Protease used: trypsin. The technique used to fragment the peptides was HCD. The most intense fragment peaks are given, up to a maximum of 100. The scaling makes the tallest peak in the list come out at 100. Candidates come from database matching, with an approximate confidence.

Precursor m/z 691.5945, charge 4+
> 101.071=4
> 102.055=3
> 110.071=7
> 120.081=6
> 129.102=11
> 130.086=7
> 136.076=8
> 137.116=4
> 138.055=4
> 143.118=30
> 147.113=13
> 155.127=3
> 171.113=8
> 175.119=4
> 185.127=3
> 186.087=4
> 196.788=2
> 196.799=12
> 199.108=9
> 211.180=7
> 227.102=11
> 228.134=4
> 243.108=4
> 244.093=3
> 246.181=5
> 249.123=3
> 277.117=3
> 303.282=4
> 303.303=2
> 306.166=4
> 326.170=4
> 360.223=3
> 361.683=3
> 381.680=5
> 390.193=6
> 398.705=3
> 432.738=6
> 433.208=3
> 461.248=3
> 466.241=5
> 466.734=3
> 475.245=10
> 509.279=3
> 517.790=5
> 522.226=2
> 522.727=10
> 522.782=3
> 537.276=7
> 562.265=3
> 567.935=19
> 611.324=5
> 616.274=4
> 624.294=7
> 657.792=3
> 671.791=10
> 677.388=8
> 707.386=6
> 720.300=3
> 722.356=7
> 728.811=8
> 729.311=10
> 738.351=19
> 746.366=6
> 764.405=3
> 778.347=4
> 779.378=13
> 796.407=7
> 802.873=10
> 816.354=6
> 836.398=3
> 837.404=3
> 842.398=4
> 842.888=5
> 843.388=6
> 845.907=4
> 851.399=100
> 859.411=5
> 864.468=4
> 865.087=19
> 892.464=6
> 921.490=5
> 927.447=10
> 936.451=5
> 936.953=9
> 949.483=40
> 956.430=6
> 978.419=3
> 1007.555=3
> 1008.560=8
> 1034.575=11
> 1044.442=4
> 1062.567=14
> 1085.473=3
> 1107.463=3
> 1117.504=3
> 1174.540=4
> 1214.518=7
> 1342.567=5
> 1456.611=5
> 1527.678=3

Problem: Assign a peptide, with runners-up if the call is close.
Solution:
#1 GLPRGPEGQGLPEVETREDEEQNVK (99%)

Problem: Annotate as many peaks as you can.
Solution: immonium Q at 101.07, immonium E at 102.06, y1-H2O+ at 129.10, y1-NH3+ at 130.09, a2+ at 143.12, y1+ at 147.11, b2+ at 171.11, internal-GQ at 186.09, internal-PE-CO at 199.11, internal-PE at 227.10, internal-QN at 243.11, y2+ at 246.18, internal-PEV at 326.17, y3+ at 360.22, b10-H2O++ at 466.24, b10-NH3++ at 466.73, b10++ at 475.25, b11-H2O++ at 522.78, internal-PRGPE at 537.28, y14+++ at 567.94, y10++ at 624.29, b7+ at 707.39, y12++ at 738.35, y6+ at 746.37, b8+ at 764.41, y13++ at 802.87, y14-H2O++ at 842.40, y14-NH3++ at 842.89, y7-H2O+ at 843.39, y14++ at 851.40, a9+ at 864.47, y23+++ at 865.09, b9+ at 892.46, a10+ at 921.49, y16-H2O++ at 927.45, y16++ at 936.45, y16++ isotope at 936.95, b10+ at 949.48, a11+ at 1034.58, b11+ at 1062.57

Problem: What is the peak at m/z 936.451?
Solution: The peak at m/z 936.451 is the ion y16++, which here means the last 16 residues (GLPEVETREDEEQNVK), charge 2+.

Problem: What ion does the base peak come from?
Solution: m/z 851.399 = y14++; the last 14 residues (PEVETREDEEQNVK), charge 2+.

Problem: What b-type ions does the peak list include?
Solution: b2, b7, b8, b9, b10 and b11.

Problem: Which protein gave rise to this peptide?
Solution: Coiled-coil domain-containing protein 93 (CCDC93, Q567U6), residues 2 to 26.